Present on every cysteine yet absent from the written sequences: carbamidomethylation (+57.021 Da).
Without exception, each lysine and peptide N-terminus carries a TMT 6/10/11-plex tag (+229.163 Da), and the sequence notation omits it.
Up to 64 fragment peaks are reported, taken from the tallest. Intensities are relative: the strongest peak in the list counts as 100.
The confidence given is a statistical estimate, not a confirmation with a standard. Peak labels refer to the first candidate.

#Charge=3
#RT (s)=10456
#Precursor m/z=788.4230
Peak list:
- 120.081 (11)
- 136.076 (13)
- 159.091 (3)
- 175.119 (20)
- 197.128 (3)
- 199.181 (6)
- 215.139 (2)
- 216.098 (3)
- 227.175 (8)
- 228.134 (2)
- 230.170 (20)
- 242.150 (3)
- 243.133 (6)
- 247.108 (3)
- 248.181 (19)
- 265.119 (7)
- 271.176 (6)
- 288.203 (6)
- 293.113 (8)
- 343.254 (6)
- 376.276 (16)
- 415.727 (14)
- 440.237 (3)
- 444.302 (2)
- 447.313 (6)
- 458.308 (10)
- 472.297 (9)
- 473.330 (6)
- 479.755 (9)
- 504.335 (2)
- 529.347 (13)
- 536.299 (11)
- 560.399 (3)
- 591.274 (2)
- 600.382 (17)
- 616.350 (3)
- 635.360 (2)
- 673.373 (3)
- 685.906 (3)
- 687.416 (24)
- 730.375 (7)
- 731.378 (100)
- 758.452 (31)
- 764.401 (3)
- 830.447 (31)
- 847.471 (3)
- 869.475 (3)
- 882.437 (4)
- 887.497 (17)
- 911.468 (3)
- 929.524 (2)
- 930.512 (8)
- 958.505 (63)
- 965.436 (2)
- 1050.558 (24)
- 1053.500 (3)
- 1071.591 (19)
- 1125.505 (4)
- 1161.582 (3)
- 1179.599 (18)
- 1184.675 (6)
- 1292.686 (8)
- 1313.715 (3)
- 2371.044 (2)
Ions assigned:
Y immonium 136.076
y1 175.119
int LL-CO 199.181
int LE-CO 215.139
int LL 227.175
int VQ 228.134
cleaved tag 230.170
int QL 242.150
int LE 243.133
int EY-CO 265.119
y2-NH3 271.176
y2 288.203
int EY 293.113
b1 343.254
a2 444.302
y4 458.308
b2 472.297
y5 529.347
y6 600.382
b4 616.350
y7 687.416
b5 731.378
y8 758.452
b6 830.447
y9 887.497
a7 930.512
b7 958.505
y10 1050.558
b8 1071.591
y11-H2O 1161.582
y11 1179.599
b9 1184.675
y12 1292.686
b10 1313.715
Possible sequences:
* LEGSDVQLLEYEASAAGLIR (near certain, 99%)
Molecular formula: C101[13C]4H172N25[15N]O35 | Intensity explained: 77% | Protein: Dipeptidyl peptidase 3 (DPP3, Q9NY33) | Position in protein: 679-698 | Organism: Homo sapiens | Residues the ladder does not order: G3-S4, G17-L18

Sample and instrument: This one is from Homo sapiens. The sample: material: lung tissue; clinical group: never-smoker lung adenocarcinoma without EGFR or ALK alteration; extract: tryptic peptides, high-pH reversed-phase fraction, global proteome; fraction: 6. Protease: trypsin. Tandem mass spectra were obtained on Q Exactive by means of HCD fragmentation.